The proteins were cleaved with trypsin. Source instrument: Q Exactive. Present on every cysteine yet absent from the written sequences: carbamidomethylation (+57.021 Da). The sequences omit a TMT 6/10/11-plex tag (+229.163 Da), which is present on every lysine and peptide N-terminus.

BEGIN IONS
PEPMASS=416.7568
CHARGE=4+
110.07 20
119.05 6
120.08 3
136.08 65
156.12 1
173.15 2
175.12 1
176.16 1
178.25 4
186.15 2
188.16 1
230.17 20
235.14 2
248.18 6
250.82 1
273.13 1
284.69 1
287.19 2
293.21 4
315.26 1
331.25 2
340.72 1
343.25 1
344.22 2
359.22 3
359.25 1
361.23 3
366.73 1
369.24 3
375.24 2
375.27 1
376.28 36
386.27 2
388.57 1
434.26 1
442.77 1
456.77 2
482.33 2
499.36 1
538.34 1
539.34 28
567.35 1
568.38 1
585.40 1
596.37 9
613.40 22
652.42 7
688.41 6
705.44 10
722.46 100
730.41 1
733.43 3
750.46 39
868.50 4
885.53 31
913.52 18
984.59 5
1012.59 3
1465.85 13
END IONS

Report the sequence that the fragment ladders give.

Since the precursor at m/z 416.7568 has charge 4+, its neutral mass is 1662.998 Da.

y ladder (C-terminus first), start = water + proton (19.018):
y1 376.28: +357.26 = K(+229.16)
y2 539.34: +163.06 = Y
y3 652.42: +113.08 = L/I
Subtracting the last y ion from MH+: 1011.59 = an unread stretch

The b ions, taken from the N-terminus, build up from a proton (1.007):
b1 386.27: +385.26 = R with the terminal +229.16
b2 499.36: +113.09 = L/I
b3 613.40: +114.04 = N
b4 750.46: +137.06 = H
b5 913.52: +163.06 = Y
b6 1012.59: +99.07 = V
Remaining mass between the last b ion and MH+ - H2O: 633.40 = an unread stretch

The peptide comes out as RLNHYVLYK, calculated mass 1662.998 Da. These steps cannot tell L from I.

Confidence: 99%
Explained peaks: 110.07 (H immonium), 136.08 (Y immonium), 230.17 (cleaved tag), 250.82 (b4^3), 359.25 (y1-17), 366.73 (b4-18^2), 376.28 (y1), 386.27 (b1), 482.33 (b2-17), 499.36 (b2), 539.34 (y2), 585.40 (a3), 596.37 (b3-17), 613.40 (b3), 652.42 (y3), 722.46 (a4), 733.43 (b4-17), 750.46 (b4), 885.53 (a5), 913.52 (b5), 984.59 (a6), 1012.59 (b6)